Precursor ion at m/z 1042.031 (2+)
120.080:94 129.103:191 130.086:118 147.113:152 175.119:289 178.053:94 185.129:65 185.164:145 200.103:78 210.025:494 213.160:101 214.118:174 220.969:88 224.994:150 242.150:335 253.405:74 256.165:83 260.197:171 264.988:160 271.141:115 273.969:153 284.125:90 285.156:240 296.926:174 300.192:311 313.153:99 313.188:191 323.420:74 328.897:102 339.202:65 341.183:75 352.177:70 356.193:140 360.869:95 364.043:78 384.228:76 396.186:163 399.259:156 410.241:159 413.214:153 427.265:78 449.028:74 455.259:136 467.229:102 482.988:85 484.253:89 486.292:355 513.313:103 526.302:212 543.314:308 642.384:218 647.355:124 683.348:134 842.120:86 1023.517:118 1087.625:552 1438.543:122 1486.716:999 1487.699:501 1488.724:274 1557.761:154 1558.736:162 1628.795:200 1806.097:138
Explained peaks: y1 +K = 147.113, y2 +L = 260.197, y5 +SYH = 647.355, y13 = 1486.716, y14 +A = 1557.761, y15 +A = 1628.795, b2 +IQ = 242.150, b3 +A = 313.188, b4 +A = 384.228, b5 +A = 455.259, b6 +A = 526.302, b11 = 1023.517, y1-H2O = 129.103, y1-NH3 = 130.086, a5 = 427.265, internal AAA = 214.118, internal QAA = 271.141, internal AAAA = 285.156
Interpretation: IQAAAAAPAEEGQEVSYHLK
Probability correct: 0.99
Close rivals: nothing close
Formula: C91H143N25O31
Theoretical neutral mass: 2082.0382 Da
Intensity explained: 34%
Bonds covered: 10 of 19
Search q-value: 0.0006
Taxon: Candidatus Methylomirabilis

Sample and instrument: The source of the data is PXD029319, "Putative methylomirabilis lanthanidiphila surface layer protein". Sample source (organism): Candidatus Methylomirabilis lanthanidiphila. Sample details: material: enriched S-layer patches from bioreactor enrichment culture; medium: nitrite mineral medium with methane; extract: S-layer enrichment (SDS boiling, ultracentrifugation). The digesting enzyme was trypsin. These spectra were measured on Q Exactive.